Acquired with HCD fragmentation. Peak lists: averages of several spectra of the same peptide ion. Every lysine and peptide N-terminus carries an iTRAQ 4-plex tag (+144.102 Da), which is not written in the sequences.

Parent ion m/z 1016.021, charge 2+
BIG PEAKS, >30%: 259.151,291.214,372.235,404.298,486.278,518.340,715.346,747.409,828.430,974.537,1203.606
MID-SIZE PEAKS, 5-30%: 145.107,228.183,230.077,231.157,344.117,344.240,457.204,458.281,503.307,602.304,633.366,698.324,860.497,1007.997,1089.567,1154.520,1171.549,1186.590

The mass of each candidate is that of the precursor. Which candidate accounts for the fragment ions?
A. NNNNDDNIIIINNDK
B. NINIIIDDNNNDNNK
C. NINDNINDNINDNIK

C, NINDNINDNINDNIK.

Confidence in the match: 0.99
Assignments: 145.107 = whole tag; 230.077 = internal ND; 231.157 = a1; 259.151 = b1; 291.214 = y1; 344.117 = internal NDN; 344.240 = a2; 372.235 = b2; 404.298 = y2; 457.204 = internal INDN; 458.281 = a3; 486.278 = b3; 518.340 = y3; 602.304 = y9²⁺; 633.366 = y4; 698.324 = b5-NH3; 715.346 = b5; 747.409 = y5; 828.430 = b6; 860.497 = y6; 974.537 = y7; 1089.567 = y8; 1154.520 = b9-NH3; 1171.549 = b9; 1203.606 = y9